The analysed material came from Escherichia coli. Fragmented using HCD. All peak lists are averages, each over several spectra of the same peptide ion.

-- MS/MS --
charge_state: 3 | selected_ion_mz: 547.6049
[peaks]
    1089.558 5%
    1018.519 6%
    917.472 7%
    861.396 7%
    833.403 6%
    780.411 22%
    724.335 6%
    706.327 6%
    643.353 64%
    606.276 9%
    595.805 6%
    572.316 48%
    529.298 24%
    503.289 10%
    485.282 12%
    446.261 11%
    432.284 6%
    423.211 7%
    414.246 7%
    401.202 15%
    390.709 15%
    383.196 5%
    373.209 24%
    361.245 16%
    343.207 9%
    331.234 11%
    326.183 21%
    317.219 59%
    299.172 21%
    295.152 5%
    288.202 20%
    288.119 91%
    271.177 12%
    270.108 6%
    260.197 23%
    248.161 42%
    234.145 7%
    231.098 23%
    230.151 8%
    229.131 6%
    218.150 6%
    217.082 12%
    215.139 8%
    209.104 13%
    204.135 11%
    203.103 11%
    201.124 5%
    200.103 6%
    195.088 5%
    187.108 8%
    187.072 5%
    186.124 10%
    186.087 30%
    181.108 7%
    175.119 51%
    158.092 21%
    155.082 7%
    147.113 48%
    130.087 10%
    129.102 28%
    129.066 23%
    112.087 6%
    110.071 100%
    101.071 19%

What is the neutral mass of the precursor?
Subtract 1.00728 from the m/z and multiply the result by 3: 1639.793 Da.

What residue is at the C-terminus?
Arginine, symbol R.

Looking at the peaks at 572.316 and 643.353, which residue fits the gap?
Observed difference: 71.037. Matching residue: alanine (A). Residue mass: 71.037.

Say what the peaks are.
101.071 (a2+), 110.071 (imm(H)), 112.087 (imm(R-NH3)), 129.066 (b2+), 158.092 (y1-NH3+), 175.119 (y1+), 181.108 (internal-HA-CO), 186.087 (internal-AGG), 195.088 (internal-GH), 200.103 (b3+), 209.104 (internal-HA), 229.131 (y2-NH3+), 326.183 (y3-NH3+), 343.207 (y3+), 390.709 (y8++), 414.246 (y4+), 485.282 (y5+), 572.316 (y6+), 595.805 (y12++), 643.353 (y7+), 706.327 (b9-H2O+), 724.335 (b9+), 780.411 (y8+), 833.403 (a10+), 861.396 (b10+), 917.472 (y9+), 1018.519 (y10+), 1089.558 (y11+)

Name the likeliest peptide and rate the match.
GAAGGHTATHHASAAPAR (near certain)

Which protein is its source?
Ribonuclease E (rne, P21513), residues 1039 to 1056.

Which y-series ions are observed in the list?
y1, y3, y4, y5, y6, y7, y8, y9, y10, y11 and y12.

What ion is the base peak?
The peak at m/z 110.071 is assigned to imm(H), which represents the immonium ion of histidine.